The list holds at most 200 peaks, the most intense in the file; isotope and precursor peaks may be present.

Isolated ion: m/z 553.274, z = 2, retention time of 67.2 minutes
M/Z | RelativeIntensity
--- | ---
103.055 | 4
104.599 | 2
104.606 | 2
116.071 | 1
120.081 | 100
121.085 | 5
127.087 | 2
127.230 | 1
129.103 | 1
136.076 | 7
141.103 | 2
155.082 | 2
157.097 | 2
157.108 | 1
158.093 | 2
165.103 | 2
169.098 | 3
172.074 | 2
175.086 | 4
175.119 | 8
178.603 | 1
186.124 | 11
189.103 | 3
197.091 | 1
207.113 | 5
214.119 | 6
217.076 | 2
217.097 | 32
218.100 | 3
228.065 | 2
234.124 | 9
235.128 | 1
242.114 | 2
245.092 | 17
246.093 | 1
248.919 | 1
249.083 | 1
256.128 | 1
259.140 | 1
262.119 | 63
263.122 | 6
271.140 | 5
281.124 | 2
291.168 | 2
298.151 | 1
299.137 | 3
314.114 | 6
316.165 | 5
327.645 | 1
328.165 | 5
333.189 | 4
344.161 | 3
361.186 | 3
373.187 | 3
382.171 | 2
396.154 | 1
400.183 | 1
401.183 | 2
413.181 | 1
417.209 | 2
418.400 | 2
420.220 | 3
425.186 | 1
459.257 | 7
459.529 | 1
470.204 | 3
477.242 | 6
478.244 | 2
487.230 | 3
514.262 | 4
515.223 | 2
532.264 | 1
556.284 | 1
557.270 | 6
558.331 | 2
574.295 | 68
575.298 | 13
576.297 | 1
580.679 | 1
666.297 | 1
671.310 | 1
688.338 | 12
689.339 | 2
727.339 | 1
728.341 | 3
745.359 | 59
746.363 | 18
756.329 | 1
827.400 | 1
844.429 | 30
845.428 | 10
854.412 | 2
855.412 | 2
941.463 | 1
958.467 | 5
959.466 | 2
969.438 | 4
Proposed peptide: FNVGNPGSGTR - near certain
Modifications: none
Chemical formula: C46H72N16O16
Theoretical neutral mass: 1104.5312 Da
Share of listed intensity explained: 78%
Backbone bonds with an ion: 9 of 10
From protein: TRAP transporter solute receptor, TAXI family (L490_3055, A0ABR4RBG6)
Measured neutral mass: 1104.533 Da
Residues whose order the peaks leave open: G9-T10
What each peak is: imm(F) 120.081 | imm(F) M+1 121.085 | internal PG-CO 127.087 | internal VG-CO 129.103 | internal PG 155.082 | internal VG 157.097 | y1-H2O 157.108 | y1-NH3 158.093 | internal GN 172.074 | y1 175.119 | internal NV-CO 186.124 | internal NV 214.119 | a2 234.124 | a2 M+1 235.128 | internal PGS 242.114 | b2-NH3 245.092 | b2-NH3 M+1 246.093 | y2-NH3 259.140 | b2 262.119 | b2 M+1 263.122 | internal NVG 271.140 | internal PGSG 299.137 | y3-NH3 316.165 | y3 333.189 | b3-NH3 344.161 | b3 361.186 | y8++ 373.187 | internal PGSGT 400.183 | b4-NH3 401.183 | y4 420.220 | y5 477.242 | y5 M+1 478.244 | b5-NH3 515.223 | y6-H2O 556.284 | y6-NH3 557.270 | y6 574.295 | y6 M+1 575.298 | y6 M+2 576.297 | y7-NH3 671.310 | y7 688.338 | y7 M+1 689.339 | y8 745.359 | y8 M+1 746.363 | b8-NH3 756.329 | y9-NH3 827.400 | y9 844.429 | y9 M+1 845.428 | y10 958.467 | y10 M+1 959.466

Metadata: The sample under study is from Bordetella bronchiseptica. Recorded for this sample: material: cells; medium: Stainer-Scholte medium. The proteins had been digested by trypsin. Acquisition instrument: Q Exactive.